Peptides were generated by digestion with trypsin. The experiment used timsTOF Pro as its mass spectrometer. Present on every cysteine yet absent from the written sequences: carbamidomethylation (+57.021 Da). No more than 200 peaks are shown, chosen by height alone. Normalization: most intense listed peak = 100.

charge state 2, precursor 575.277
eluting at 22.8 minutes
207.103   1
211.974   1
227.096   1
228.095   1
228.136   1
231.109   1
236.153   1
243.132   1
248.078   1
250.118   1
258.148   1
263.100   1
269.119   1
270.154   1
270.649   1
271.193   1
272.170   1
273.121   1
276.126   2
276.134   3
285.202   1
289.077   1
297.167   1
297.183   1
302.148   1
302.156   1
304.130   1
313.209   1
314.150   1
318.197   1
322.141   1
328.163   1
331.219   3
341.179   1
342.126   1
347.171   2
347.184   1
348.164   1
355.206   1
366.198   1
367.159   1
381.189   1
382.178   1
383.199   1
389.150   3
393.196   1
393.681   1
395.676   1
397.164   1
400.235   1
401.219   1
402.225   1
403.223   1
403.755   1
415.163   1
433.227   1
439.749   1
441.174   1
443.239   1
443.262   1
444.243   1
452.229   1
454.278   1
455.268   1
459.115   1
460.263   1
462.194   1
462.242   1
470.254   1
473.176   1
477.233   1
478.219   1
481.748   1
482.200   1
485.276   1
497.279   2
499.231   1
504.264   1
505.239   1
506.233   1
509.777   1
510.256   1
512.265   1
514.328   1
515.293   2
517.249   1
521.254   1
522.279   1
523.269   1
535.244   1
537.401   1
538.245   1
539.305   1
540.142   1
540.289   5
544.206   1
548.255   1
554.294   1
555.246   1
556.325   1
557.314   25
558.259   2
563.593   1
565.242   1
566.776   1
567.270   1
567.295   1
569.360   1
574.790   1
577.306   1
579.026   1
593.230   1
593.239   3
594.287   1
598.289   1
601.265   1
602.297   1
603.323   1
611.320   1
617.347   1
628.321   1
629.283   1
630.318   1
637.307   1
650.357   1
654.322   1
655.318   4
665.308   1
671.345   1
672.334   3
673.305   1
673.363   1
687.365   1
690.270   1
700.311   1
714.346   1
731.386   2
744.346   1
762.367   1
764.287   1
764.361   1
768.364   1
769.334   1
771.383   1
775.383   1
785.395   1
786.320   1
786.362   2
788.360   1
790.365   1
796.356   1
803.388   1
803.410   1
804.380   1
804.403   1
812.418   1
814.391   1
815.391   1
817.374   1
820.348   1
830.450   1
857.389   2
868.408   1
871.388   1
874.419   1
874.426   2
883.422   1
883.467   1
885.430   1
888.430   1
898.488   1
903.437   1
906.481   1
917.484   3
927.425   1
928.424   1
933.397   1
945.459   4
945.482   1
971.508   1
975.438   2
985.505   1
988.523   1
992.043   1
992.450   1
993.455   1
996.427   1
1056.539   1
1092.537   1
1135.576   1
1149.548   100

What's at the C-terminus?
R = arginine.

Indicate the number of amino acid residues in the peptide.
10 residues long.

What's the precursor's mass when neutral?
(m/z − 1.00728) × 2 = 1148.539 Da.

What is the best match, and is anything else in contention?
GFAAMDPERR [very strong]

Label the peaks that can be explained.
276.134 -> b3, 313.209 -> y2-H2O, 328.163 -> y5-NH3^2+, 331.219 -> y2, 347.171 -> b4, 389.150 -> int. AAMD, 393.196 -> y6-H2O^2+, 393.681 -> y6-NH3^2+, 415.163 -> int. AMDP, 443.239 -> y3-NH3, 444.243 -> y3-NH3 13C, 460.263 -> y3, 478.219 -> b5, 538.245 -> y9-NH3^2+, 539.305 -> y4-H2O, 540.289 -> y4-NH3, 557.314 -> y4, 565.242 -> a6, 593.239 -> b6, 654.322 -> y5-H2O, 655.318 -> y5-NH3, 672.334 -> y5, 786.362 -> y6-NH3, 803.388 -> y6, 857.389 -> y7-NH3, 874.426 -> y7, 945.459 -> y8, 975.438 -> b9, 1092.537 -> y9, 1149.548 -> p

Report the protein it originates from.
General stress protein GsiB (CCNA_01236, A0A0H3C7G4), residues 22 to 31.